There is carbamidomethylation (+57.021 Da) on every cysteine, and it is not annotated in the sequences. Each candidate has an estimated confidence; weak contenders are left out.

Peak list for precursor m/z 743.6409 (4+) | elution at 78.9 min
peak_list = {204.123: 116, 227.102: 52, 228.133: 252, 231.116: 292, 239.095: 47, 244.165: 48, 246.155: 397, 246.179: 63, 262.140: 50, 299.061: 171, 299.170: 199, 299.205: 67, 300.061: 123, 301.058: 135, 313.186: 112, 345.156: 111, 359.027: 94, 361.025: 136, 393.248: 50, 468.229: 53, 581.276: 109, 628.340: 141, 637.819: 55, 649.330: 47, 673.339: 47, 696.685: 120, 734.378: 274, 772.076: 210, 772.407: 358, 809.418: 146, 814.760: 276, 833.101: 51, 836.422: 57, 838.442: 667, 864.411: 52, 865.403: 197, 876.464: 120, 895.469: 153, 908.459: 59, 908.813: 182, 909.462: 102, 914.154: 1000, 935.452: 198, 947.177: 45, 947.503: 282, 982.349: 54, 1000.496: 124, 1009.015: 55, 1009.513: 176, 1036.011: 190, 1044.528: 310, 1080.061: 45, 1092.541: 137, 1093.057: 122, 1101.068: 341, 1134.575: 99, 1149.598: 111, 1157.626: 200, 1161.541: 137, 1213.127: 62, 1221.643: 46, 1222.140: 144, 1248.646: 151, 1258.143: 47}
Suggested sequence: MVGGIAQIIAAQEEMLRKERELEEAR as its M+1 isotope
Assignment confidence: good
Elemental formula: C125H216N38O41S2; Theoretical neutral mass: 2969.5427 Da; Backbone bonds with an ion: 12 of 25; From protein: Talin-1 (TLN1, Q9Y490); Taxon: Homo sapiens
Ions assigned:
228.133	int. GGI
231.116	b2
246.155	y2
299.170	int. GGIA
313.186	int. IAQ
345.156	b4
649.330	y15(3+)
696.685	y17(3+)
734.378	y18(3+)
772.076	y19(3+)
772.407	y19(3+) iso1
814.760	y20(3+)
836.422	y13-17(2+)
838.442	y21(3+)
909.462	y14(2+)
914.154	y24(3+)
947.177	y25(3+)
947.503	y25(3+) iso1
1000.496	y16-17(2+)
1009.015	y16(2+)
1009.513	y16(2+) iso1
1036.011	y17-17(2+)
1044.528	y17(2+)
1092.541	y18-17(2+)
1101.068	y18(2+)
1157.626	y19(2+)
1213.127	y20-17(2+)
1221.643	y20(2+)
1222.140	y20(2+) iso1
1248.646	y21-17(2+)

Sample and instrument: The sample derives from Homo sapiens. Recorded for this sample: clinical group: rheumatoid arthritis; material: CD8+ T cells; method: LC-MS/MS Q Exactive. Protease: trypsin. Method used for fragmentation: HCD.